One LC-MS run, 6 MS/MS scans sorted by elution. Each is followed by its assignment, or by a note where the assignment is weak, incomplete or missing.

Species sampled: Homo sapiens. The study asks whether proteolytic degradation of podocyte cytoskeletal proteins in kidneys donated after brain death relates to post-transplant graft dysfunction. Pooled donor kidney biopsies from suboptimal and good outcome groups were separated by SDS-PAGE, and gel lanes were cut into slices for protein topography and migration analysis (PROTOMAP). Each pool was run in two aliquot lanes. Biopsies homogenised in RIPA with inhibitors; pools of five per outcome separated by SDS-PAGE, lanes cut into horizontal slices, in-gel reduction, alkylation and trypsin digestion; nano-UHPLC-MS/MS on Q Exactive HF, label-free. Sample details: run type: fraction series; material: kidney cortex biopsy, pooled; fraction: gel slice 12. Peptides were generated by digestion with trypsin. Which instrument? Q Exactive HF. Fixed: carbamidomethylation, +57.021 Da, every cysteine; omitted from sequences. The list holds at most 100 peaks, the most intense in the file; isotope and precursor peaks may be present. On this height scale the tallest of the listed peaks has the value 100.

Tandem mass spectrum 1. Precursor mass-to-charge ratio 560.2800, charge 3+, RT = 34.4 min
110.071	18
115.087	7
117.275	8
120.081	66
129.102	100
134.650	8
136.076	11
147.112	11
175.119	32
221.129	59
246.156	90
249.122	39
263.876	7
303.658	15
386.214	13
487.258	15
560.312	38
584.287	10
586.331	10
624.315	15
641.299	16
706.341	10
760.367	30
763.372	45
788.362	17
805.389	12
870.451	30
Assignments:
175.119	y1
246.156	y2
706.341	y6
763.372	y7
584.287	b4
641.299	b5
788.362	b6
221.129	int(TF-28)
249.122	int(TF)
120.081	imm F
Possible identities:
  [+42.0106]-RQQEGFKGTFPDAR | more likely than not

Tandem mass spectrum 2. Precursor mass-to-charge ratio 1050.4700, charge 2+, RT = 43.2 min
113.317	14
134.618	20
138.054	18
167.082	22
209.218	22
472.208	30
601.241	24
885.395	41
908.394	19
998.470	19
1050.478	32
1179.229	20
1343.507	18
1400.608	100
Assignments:
885.395	y8
998.470	y9
472.208	b5
601.241	b6
1400.608	b15
167.082	b2-18
Possible identities:
  [+42.0106]-AATGEEVSAEDLGGADLHCR | less likely

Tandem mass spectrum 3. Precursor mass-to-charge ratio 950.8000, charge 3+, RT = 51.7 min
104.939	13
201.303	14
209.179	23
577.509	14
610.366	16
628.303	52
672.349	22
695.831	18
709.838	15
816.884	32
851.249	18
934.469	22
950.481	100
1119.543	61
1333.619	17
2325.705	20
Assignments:
672.349	y6
934.469	y8
1119.543	y11
628.303	b10^2
709.838	b11^2
816.884	b13^2
Possible identities:
  [+26.0157]-TYTIRNEHVDYVDVGGAYVGPTQNR | less likely

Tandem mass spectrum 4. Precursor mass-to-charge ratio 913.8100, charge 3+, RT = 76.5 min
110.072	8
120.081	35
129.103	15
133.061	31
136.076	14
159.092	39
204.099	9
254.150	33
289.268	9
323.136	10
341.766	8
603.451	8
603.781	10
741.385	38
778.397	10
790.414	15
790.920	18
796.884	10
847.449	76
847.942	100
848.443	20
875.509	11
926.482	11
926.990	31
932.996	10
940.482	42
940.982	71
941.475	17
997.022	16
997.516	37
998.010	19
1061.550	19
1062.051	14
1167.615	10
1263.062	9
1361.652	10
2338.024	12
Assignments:
926.990	y15^2
129.103	y1-18
120.081	imm F
159.092	imm W
Possible identities:
  QSLLDMAQTWGEFRVVERTITMK | less likely

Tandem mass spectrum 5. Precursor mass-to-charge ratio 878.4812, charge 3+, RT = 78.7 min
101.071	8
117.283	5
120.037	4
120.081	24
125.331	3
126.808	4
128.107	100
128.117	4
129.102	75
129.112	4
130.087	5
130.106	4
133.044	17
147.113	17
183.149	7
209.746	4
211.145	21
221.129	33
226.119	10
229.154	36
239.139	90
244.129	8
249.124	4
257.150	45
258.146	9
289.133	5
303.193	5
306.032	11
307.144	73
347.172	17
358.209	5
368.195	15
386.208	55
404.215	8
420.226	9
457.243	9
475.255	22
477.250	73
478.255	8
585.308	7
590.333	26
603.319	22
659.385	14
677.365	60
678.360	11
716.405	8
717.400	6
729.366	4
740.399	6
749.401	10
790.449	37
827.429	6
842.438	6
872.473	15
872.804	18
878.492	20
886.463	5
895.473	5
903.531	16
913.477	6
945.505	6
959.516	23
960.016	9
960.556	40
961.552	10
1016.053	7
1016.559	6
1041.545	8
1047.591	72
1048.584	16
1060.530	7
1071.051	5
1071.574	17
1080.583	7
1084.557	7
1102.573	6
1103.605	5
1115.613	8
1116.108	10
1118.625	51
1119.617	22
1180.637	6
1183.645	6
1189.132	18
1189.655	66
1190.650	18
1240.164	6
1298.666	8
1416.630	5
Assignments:
147.113	y1
307.144	y2
420.226	y3
477.250	y4
590.333	y5
677.365	y6
790.449	y7
903.531	y8
960.556	y9
1047.591	y10
1118.625	y11
1189.655	y12
659.385	y13^2
895.473	y17^2
959.516	y18^2
1016.053	y19^2
1115.613	y21^2
1189.132	y22^2
257.150	b2
404.215	b3
475.255	b4
603.319	b5
716.405	b6
1102.573	b9
129.102	y1-18
130.087	y1-17
289.133	y2-18
886.463	y17-18^2
1071.574	y20-17^2
1180.637	y22-17^2
239.139	b2-18
386.208	b3-18
457.243	b4-18
585.308	b5-18
1084.557	b9-18
1183.645	b10-18
1298.666	b11-18
749.401	b13-18^2
913.477	b17-18^2
128.107	a1
229.154	a2
872.473	parent-18^3
221.129	int(TF-28)
244.129	int(DK)
249.124	int(TF)
258.146	int(KE)
347.172	int(FAQ)
358.209	int(KAAS)
101.071	imm Q
120.081	imm F
133.044	imm C(cam)
129.112	a1 M+1
130.106	y1-18 M+1
478.255	y4 M+1
872.804	parent-18^3 M+1
960.016	y18^2 M+1
961.552	y9 M+1
1016.559	y19^2 M+1
1116.108	y21^2 M+1
1190.650	y12 M+1
Possible identities:
  [+42.0106]-LTFAQLKEEVDKAASGLLSIGLCK | more likely than not

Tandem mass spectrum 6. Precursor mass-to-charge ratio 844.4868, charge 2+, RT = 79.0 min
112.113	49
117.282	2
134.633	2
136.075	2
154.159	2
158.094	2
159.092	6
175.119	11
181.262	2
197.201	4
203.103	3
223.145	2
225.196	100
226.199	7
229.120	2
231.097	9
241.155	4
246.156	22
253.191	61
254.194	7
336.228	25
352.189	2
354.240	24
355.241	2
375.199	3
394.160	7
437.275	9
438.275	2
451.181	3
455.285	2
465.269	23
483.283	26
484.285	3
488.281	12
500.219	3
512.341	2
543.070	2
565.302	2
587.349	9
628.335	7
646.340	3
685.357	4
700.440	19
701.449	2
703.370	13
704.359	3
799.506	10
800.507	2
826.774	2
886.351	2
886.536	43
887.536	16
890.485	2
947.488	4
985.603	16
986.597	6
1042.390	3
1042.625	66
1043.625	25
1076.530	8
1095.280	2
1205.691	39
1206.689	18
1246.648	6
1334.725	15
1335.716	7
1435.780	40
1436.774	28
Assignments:
175.119	y1
246.156	y2
375.199	y3
488.281	y4
587.349	y5
700.440	y6
799.506	y7
886.536	y8
985.603	y9
1042.625	y10
1205.691	y11
1334.725	y12
1435.780	y13
253.191	b2
354.240	b3
483.283	b4
646.340	b5
703.370	b6
158.094	y1-17
336.228	b3-18
465.269	b4-18
628.335	b5-18
685.357	b6-18
112.113	a1
225.196	a2
455.285	a4
203.103	int(TE-28)
231.097	int(TE)
394.160	int(TEY)
451.181	int(TEYG)
136.075	imm Y
226.199	a2 M+1
254.194	b2 M+1
355.241	b3 M+1
484.285	b4 M+1
701.449	y6 M+1
800.507	y7 M+1
887.536	y8 M+1
1043.625	y10 M+1
1206.689	y11 M+1
1436.774	y13 M+1
Possible identities:
  [+26.0157]-LLTEYGVSVLVLEAR | more likely than not